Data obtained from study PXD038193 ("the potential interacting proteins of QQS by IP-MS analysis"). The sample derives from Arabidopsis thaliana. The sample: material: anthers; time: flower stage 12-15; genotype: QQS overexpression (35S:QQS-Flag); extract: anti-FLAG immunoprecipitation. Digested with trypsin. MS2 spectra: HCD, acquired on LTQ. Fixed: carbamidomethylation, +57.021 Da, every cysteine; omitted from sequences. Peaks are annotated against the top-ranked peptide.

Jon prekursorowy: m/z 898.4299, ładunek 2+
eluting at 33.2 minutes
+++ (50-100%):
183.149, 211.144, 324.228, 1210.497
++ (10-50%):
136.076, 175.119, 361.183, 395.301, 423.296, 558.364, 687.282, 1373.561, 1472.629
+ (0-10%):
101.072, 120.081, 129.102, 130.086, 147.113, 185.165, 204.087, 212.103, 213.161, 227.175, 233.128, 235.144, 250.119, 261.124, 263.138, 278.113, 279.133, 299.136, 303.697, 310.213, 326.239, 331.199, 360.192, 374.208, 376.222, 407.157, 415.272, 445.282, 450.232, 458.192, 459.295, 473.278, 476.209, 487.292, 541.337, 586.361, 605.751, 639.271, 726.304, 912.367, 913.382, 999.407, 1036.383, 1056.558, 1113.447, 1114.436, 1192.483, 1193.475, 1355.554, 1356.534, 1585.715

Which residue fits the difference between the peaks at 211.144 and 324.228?
Observed 113.084, residue mass 113.084, matched to leucine or isoleucine (L/I).

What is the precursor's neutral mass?
1794.845 Da. Working: subtract the proton mass 1.00728 from the m/z, then multiply by 2.

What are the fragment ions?
136.076 imm(Y) | 175.119 y1 | 183.149 a2 | 185.165 int LV-CO | 211.144 b2 | 212.103 int PN | 213.161 int LV | 227.175 int IL | 233.128 int YP-CO | 235.144 int VY-CO | 261.124 int YP | 263.138 int VY | 299.136 int PNS | 324.228 b3 | 360.192 int VYP | 361.183 y3 | 376.222 int LVY | 395.301 a4 | 423.296 b4 | 473.278 int LVYP | 476.209 y4 | 558.364 a5 | 586.361 b5 | 605.751 y11++ | 639.271 y5 | 687.282 y12++ | 726.304 y6 | 912.367 y8 | 999.407 y9 | 1113.447 y10 | 1192.483 y11-H2O | 1193.475 y11-NH3 | 1210.497 y11 | 1355.554 y12-H2O | 1356.534 y12-NH3 | 1373.561 y12 | 1472.629 y13 | 1585.715 y14

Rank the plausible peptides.
PILVYPNSGESYDADR [99%]

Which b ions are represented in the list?
b2, b3, b4 and b5.